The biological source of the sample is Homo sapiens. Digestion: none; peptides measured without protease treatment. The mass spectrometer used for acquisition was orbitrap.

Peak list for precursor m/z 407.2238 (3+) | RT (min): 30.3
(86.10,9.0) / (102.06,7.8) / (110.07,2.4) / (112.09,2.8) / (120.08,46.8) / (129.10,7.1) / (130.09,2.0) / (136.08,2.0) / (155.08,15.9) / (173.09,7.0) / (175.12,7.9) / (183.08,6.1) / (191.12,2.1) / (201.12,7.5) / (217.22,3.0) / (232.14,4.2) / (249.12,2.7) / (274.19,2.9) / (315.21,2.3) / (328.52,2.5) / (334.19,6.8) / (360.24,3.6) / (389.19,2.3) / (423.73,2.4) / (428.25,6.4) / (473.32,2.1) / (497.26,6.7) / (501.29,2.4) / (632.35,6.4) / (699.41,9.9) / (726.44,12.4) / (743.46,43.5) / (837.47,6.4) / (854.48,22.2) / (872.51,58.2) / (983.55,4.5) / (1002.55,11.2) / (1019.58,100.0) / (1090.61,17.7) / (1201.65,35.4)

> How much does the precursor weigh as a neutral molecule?
1218.650 Da [(m/z − 1.00728) × 3].

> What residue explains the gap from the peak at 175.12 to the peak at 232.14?
They sit 57.02 apart, and that matches glycine (G) (residue mass 57.02).

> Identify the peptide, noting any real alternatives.
EAFENRLKGR
Estimated probability: 99%

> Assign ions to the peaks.
y8 1019.58, y7 872.51, imm. F 120.08, y6 743.46, y9 1090.61, y6-NH3 726.44, y8-NH3 1002.55, imm. L/I 86.10, y1 175.12, a1 102.06, a2 173.09, y7-NH3 2+ 428.25, b2-H2O 183.08, y2 232.14, y3 360.24, imm. R-NH3 112.09, y8-H2O 2+ 501.29, y5 2+ 315.21, y4 473.32

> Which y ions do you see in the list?
y1, y2, y3, y4, y5, y6, y7, y8 and y9.

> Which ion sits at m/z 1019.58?
At m/z 1019.58: y8, corresponding to the last 8 residues (FENRLKGR), charge 1+.

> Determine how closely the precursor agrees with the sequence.
Calc. m/z 407.2229, error +2.2 ppm.